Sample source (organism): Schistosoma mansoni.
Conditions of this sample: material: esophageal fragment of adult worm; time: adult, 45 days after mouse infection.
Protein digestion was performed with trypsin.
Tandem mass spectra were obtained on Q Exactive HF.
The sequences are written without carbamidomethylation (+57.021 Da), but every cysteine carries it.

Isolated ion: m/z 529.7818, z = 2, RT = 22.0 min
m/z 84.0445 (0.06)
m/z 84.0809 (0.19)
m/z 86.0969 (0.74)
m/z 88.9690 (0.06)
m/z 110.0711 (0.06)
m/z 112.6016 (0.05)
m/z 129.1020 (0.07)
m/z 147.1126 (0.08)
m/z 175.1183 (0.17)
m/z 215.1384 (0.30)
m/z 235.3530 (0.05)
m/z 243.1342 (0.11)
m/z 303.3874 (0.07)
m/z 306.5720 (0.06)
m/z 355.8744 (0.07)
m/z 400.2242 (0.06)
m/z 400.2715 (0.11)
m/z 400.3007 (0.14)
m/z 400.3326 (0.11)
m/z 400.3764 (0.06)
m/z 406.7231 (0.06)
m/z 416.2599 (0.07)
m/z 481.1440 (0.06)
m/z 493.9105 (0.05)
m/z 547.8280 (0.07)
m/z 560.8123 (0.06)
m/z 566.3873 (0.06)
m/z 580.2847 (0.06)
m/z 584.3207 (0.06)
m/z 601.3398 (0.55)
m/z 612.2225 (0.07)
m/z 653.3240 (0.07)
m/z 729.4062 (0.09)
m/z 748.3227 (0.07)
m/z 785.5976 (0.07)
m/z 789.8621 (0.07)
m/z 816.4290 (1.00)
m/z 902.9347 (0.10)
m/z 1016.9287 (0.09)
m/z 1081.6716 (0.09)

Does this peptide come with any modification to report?
No, there is none to report.

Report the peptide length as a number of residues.
Peptide length = 9 residues.

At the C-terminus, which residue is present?
Arginine, symbol R.

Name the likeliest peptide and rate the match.
LESQGQQLR [confident, 98%]

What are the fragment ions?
[(816.4290, "y7+"), (86.0969, "imm(L/I)"), (601.3398, "y5+"), (215.1384, "a2+"), (175.1183, "y1+"), (243.1342, "b2+"), (416.2599, "y3+"), (84.0445, "imm(E-H2O)")]

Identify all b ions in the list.
b2.

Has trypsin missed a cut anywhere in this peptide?
No missed sites.

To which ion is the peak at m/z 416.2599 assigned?
Ion y3+ is the peak at m/z 416.2599: the last 3 residues (QLR), charge 1+.

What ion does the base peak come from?
m/z 816.4290 corresponds to y7+, i.e. the last 7 residues (SQGQQLR), charge 1+.